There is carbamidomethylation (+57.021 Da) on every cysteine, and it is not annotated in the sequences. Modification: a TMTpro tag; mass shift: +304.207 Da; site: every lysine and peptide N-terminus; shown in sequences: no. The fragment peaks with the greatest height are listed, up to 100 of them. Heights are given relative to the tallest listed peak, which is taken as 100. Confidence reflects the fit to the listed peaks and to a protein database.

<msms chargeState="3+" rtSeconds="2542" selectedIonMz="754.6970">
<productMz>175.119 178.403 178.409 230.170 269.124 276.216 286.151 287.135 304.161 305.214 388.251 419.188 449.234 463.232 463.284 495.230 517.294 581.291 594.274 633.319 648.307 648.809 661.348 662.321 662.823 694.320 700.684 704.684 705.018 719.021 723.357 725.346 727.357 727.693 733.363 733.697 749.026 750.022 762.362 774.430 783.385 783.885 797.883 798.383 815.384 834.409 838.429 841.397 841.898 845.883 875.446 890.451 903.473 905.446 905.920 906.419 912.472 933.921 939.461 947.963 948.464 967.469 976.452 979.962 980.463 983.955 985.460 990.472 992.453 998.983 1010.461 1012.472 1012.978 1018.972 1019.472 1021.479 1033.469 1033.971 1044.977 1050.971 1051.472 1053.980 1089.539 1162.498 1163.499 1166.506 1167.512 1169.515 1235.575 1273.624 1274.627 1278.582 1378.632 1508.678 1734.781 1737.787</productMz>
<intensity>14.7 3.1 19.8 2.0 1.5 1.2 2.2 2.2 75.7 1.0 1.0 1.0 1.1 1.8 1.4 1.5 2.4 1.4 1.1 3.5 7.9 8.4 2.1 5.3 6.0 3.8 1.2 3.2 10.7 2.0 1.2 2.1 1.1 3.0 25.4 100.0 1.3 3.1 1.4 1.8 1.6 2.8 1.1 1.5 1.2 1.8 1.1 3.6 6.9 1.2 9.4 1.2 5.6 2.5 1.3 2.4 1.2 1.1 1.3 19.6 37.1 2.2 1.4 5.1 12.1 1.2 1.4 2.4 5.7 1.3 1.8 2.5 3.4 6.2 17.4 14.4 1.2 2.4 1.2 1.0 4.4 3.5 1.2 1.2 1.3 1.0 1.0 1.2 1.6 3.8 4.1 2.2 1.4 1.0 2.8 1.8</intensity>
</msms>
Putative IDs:
* M(+15.99)ESGIEPSVDLETLDER + a sodium ion in place of a proton (+21.982 Da) (site open) [90%]
Annotated peaks: 304.161 is y_2, 733.363 is prec-CH4SO(3+), 175.119 is y_1, 875.446 is y_7, 841.898 is y_15(2+) M+1, 1274.627 is y_11 M+1, 1273.624 is y_11, 841.397 is y_15(2+), 633.319 is y_5, 906.419 is y_16(2+) M+1, 990.472 is y_8, 517.294 is b_2-CH4SO, 287.135 is y_2-NH3, 286.151 is y_2-H2O, 661.348 is b_4-CH4SO, 725.346 is b_4, 774.430 is b_5-CH4SO, 798.383 is y_14(2+) M+1, 581.291 is b_2, 762.362 is y_6, 905.920 is y_16(2+), 749.026 is prec-NH3(3+), 1089.539 is y_9, 838.429 is b_5, 797.883 is y_14(2+), 419.188 is y_3, 305.214 is cleaved tag

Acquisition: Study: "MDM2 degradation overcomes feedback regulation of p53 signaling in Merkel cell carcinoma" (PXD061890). Sample source (organism): Homo sapiens. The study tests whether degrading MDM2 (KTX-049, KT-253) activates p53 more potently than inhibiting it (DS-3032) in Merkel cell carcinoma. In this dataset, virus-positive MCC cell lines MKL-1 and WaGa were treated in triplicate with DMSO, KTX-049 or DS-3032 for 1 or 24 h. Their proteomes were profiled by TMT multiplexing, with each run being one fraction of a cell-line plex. Proteolytic enzyme: trypsin. MS instrument: Orbitrap Fusion Lumos | fragmentation: HCD.